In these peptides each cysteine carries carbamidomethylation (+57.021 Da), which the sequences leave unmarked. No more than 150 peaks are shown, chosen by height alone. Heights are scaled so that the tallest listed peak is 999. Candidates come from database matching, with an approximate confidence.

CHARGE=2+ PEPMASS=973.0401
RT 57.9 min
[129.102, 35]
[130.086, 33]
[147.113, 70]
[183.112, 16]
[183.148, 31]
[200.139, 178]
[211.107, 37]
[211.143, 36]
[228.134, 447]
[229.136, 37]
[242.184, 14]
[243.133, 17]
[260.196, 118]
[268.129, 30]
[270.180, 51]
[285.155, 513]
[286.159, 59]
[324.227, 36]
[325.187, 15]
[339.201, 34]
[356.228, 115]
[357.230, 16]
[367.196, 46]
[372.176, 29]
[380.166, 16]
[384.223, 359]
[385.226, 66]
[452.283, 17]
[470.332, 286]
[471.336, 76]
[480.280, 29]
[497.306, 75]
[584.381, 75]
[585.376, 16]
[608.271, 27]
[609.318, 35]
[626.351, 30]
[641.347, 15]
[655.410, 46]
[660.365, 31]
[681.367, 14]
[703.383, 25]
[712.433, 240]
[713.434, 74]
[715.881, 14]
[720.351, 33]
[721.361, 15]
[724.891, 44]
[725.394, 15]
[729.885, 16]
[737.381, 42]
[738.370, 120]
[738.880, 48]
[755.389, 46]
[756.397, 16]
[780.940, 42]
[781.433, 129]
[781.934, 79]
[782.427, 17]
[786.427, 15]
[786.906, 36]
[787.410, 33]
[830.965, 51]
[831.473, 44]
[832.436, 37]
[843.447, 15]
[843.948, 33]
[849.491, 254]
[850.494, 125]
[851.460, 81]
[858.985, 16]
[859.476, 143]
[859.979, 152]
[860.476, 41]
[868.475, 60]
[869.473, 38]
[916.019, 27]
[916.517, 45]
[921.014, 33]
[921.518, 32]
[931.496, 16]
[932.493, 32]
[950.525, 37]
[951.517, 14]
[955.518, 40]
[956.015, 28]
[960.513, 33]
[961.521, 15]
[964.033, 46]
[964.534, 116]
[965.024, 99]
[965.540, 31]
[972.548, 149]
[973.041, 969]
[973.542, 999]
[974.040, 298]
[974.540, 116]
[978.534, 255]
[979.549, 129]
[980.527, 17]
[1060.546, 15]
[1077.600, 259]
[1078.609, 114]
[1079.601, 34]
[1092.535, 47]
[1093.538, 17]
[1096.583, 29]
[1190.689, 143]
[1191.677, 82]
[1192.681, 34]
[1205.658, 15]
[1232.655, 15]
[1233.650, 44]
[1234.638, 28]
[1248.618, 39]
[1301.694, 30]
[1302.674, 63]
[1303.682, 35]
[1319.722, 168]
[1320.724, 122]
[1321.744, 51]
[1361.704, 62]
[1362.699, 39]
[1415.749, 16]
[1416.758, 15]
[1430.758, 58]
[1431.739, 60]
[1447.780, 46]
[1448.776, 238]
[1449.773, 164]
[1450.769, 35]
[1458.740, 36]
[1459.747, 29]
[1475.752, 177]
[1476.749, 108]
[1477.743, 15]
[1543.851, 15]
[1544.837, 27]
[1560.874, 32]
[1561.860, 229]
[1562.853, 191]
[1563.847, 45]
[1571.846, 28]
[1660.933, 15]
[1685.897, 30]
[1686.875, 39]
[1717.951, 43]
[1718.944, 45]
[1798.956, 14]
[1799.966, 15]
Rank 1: NLGVIQ[Deamidated]ELVEHGANPLLK, 0.99
Modified residues: deamidation on Q6
Chemical formula: C87H145N23O27
Theoretical neutral mass: 1944.0680 Da
Precursor mass error: -1.2 ppm
Bonds covered: 17 of 17
From protein: Ankyrin repeat domain-containing protein 16 (ANKRD16, Q6P6B7)
Protein positions: 116-133
Organism: Homo sapiens
Neutral mass: 1944.066 Da
Explained peaks: 147.113 (y1), 260.196 (y2), 470.332 (y4), 584.381 (y5), 655.410 (y6), 712.433 (y7), 849.491 (y8), 978.534 (y9), 1077.600 (y10), 1190.689 (y11), 1319.722 (y12), 660.365 (y12^2+), 1448.776 (y13), 724.891 (y13^2+), 1561.860 (y14), 781.433 (y14^2+), 1660.933 (y15), 830.965 (y15^2+), 1717.951 (y16), 859.476 (y16^2+), 916.019 (y17^2+), 228.134 (b2), 285.155 (b3), 384.223 (b4), 497.306 (b5), 626.351 (b6), 755.389 (b7), 868.475 (b8), 1096.583 (b10), 1233.650 (b11), 1361.704 (b13), 1475.752 (b14), 738.370 (b14^2+), 786.906 (b15^2+), 1685.897 (b16), 843.447 (b16^2+), 1798.956 (b17), 129.102 (y1-18), 130.086 (y1-17), 242.184 (y2-18), 960.513 (y9-18), 1430.758 (y13-18), 1431.739 (y13-17), 715.881 (y13-18^2+), 1543.851 (y14-18), 1544.837 (y14-17), 211.107 (b2-17), 268.129 (b3-17), 367.196 (b4-17), 480.280 (b5-17), 609.318 (b6-17), 737.381 (b7-18), 851.460 (b8-17), 950.525 (b9-17), 200.139 (a2), 356.228 (a4), 1205.658 (a11), 964.033 (p-18^2+), 964.534 (p-17^2+), 973.041 (p^2+), 183.148 (internal PL-28), 211.143 (internal PL), 243.133 (internal IQ[Deamidated]), 270.180 (internal LGV), 324.227 (internal PLL), 325.187 (internal NPL), 372.176 (internal IQ[Deamidated]E), 380.166 (internal HGAN), 229.136 (b2 isotope), 286.159 (b3 isotope), 357.230 (a4 isotope), 385.226 (b4 isotope), 471.336 (y4 isotope), 713.434 (y7 isotope), 725.394 (y13^2+ isotope), 756.397 (b7 isotope), 781.934 (y14^2+ isotope), 787.410 (b15^2+ isotope), 831.473 (y15^2+ isotope), 850.494 (y8 isotope), 859.979 (y16^2+ isotope), 860.476 (y16^2+ 2nd isotope), 869.473 (b8 isotope), 916.517 (y17^2+ isotope), 961.521 (y9-18 isotope), 973.542 (p^2+ isotope), 974.040 (p^2+ 2nd isotope), 974.540 (p^2+ 3rd isotope), 1078.609 (y10 isotope), 1320.724 (y12 isotope), 1362.699 (b13 isotope), 1449.773 (y13 isotope), 1450.769 (y13 2nd isotope), 1476.749 (b14 isotope), 1477.743 (b14 2nd isotope), 1562.853 (y14 isotope), 1563.847 (y14 2nd isotope), 1718.944 (y16 isotope), 1799.966 (b17 isotope)

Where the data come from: Sample organism: Homo sapiens. Proteolytic enzyme: trypsin. Tandem mass spectra were obtained by HCD.